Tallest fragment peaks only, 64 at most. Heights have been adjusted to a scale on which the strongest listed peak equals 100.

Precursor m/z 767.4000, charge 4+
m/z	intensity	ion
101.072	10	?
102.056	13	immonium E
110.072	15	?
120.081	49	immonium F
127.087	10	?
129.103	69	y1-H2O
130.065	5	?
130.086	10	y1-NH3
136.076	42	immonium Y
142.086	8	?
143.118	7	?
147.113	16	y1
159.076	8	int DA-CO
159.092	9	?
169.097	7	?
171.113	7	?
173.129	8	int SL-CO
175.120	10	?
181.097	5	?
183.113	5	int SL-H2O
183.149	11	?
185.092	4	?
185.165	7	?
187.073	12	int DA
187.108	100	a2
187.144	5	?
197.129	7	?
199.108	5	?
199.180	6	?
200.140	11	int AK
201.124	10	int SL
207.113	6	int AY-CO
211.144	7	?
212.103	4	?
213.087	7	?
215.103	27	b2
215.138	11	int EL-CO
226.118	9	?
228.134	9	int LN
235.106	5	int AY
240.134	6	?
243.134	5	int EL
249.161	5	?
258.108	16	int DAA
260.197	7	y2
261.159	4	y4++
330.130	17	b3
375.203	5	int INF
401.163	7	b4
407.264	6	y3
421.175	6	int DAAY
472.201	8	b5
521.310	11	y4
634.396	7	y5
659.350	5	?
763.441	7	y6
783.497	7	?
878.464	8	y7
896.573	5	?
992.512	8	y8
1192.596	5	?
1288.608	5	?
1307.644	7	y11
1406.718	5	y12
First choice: DVDAAYLNKVELEAKVDSLNDEINFLK via the M+1 peak, probability 90%
Modified residues: none; Calculated mass: 3064.5605 Da; Bonds covered: 14 of 26; Source protein: Keratin, type II cytoskeletal 4 (KRT4, P19013); Protein positions: 247-273; Organism: Homo sapiens; Residues the ladder does not order: D1-V2, Y6-K15, D17-L19

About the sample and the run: In terms of species, the sample is from Homo sapiens. Conditions of this sample: material: peripheral blood mononuclear cells; treatment: inflammatory stimulation plus dexamethasone; extract: cytoplasmic proteins. Digest: trypsin. Fragmentation = HCD.